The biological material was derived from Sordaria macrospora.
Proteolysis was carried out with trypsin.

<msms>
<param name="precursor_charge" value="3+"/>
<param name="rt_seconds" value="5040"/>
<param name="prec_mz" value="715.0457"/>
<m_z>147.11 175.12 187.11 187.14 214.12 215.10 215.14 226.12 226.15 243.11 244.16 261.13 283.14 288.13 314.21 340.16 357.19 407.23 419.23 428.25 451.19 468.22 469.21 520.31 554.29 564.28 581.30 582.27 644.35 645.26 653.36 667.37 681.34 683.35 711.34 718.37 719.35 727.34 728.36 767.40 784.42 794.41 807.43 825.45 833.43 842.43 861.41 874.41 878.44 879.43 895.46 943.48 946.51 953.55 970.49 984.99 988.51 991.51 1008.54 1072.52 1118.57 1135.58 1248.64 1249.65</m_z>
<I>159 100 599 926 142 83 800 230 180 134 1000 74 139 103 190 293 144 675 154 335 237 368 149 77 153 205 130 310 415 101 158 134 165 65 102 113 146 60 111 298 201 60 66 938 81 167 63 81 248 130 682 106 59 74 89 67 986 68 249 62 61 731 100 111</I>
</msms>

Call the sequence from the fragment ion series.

The precursor appears at m/z 715.0457 with charge 3+; its neutral mass is 2142.115 Da.

Series: y; read from: C-terminus; start: water plus a proton (19.018):
y1 147.11: +128.09 = K
y2 244.16: +97.05 = P
y3 407.23: +163.07 = Y
y4 520.31: +113.08 = L/I
y5 667.37: +147.06 = F
y7 825.45: +158.08 = tentatively A + S, or G + T, order unknown
y8 988.51: +163.06 = Y
y9 1135.58: +147.07 = F
MH+ - last y ion: 1007.54 = an unassigned stretch

b series | from N-terminus | start H+ (1.007):
b2 215.14: +214.13 = tentatively L/I + T, order unknown
b3 314.21: +99.07 = V
b4 428.25: +114.04 = N
b6 653.36: +225.11 = tentatively P + Q, order unknown
b7 767.40: +114.04 = N
b8 895.46: +128.06 = Q
b9 1008.54: +113.08 = L/I

So far the sequence reads <gap 214.13>VN<gap 225.11>NQLFY<gap 158.08>FLYPK, with masses in place of the unread parts. L stands for leucine or isoleucine, which have the same mass.

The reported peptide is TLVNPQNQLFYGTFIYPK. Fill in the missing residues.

TL accounts for the 214.13 gap (calc. 214.132).
PQ accounts for the 225.11 gap (calc. 225.111).
GT accounts for the 158.08 gap (calc. 158.069).
Peptide mass: 2142.115 Da (calculated).

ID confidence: very strong, 99%
Peak labels:
147.11 → y1
244.16 → y2
407.23 → y3
520.31 → y4
667.37 → y5
825.45 → y7
988.51 → y8
1135.58 → y9
215.14 → b2
314.21 → b3
428.25 → b4
653.36 → b6
767.40 → b7
895.46 → b8
1008.54 → b9
226.15 → y2-18
807.43 → y7-18
970.49 → y8-18
878.44 → b8-17
991.51 → b9-17
187.14 → a2
214.12 → int VN
226.12 → int PQ
243.11 → int QN
340.16 → int NPQ
419.23 → int GTFI
468.22 → int PQNQ
581.30 → int PQNQL